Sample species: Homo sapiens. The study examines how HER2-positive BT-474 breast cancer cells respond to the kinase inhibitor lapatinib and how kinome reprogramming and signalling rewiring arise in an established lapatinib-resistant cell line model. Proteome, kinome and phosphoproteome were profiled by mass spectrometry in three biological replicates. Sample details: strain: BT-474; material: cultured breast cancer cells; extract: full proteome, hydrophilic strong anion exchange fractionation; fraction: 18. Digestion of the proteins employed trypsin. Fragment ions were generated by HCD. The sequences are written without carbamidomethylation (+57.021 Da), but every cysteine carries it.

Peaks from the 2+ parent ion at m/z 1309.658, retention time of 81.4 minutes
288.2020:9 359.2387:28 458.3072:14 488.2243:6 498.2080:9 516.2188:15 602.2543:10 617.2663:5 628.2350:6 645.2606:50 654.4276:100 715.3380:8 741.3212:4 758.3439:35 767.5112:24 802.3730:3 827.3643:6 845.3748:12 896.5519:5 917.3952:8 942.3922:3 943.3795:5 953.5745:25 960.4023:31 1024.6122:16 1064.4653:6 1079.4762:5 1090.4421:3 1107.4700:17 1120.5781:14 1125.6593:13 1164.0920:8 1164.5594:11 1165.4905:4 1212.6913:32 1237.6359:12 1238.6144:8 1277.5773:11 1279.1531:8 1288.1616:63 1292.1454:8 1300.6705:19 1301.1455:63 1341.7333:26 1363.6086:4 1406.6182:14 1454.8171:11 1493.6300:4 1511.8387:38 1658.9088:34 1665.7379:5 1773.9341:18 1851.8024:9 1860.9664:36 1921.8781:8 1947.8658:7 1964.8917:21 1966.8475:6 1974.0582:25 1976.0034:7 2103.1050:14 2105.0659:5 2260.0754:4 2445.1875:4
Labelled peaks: 288.2020 (y(2)+ +IR) | 359.2387 (y(3)+ +A) | 458.3072 (y(4)+ +V) | 654.4276 (y(6)+ +PV) | 767.5112 (y(7)+ +I) | 896.5519 (y(8)+ +E) | 953.5745 (y(9)+ +G) | 1024.6122 (y(10)+ +A) | 1125.6593 (y(11)+ +T) | 1212.6913 (y(12)+ +S) | 1341.7333 (y(13)+ +E) | 1454.8171 (y(14)+ +L) | 1511.8387 (y(15)+ +G) | 1658.9088 (y(16)+ +F) | 1773.9341 (y(17)+ +D) | 1860.9664 (y(18)+ +S) | 1974.0582 (y(19)+ +L) | 2103.1050 (y(20)+ +E) | 1120.5781 (y(21)++ +H) | 1164.0920 (y(22)++ +S) | 1237.6359 (y(23)++ +F) | 516.2188 (b(4)+) | 645.2606 (b(5)+ +E) | 758.3439 (b(6)+ +L) | 845.3748 (b(7)+ +S) | 960.4023 (b(8)+ +D) | 1107.4700 (b(9)+ +F) | 1277.5773 (b(11)+ +GL) | 1406.6182 (b(12)+ +E) | 1665.7379 (b(15)+ +STA) | 1851.8024 (b(17)+ +GE) | 1964.8917 (b(18)+ +I) | 2260.0754 (b(21)+ +PVV) | 498.2080 (b(4)-H2O+) | 827.3643 (b(7)-H2O+) | 942.3922 (b(8)-H2O+) | 917.3952 (b(17)-H2O++) | 488.2243 (a(4)+) | 617.2663 (a(5)+) | 1079.4762 (a(9)+) | 1301.1455 (precursor-NH3++)
Sequences that fit: {"(+43.01)-TFSHELSDFGLESTAGEIPVVAIR": "high"}
Elemental formula: C116H180N30O39
Monoisotopic mass: 2617.3024 Da
Explained intensity: 80%
Source protein: Protein disulfide-isomerase A3 (PDIA3, P30101)
Protein positions: 306-329
Species: Homo sapiens
Precursor neutral mass: 2617.301 Da
Order taken from the database: P19-V20, I23-R24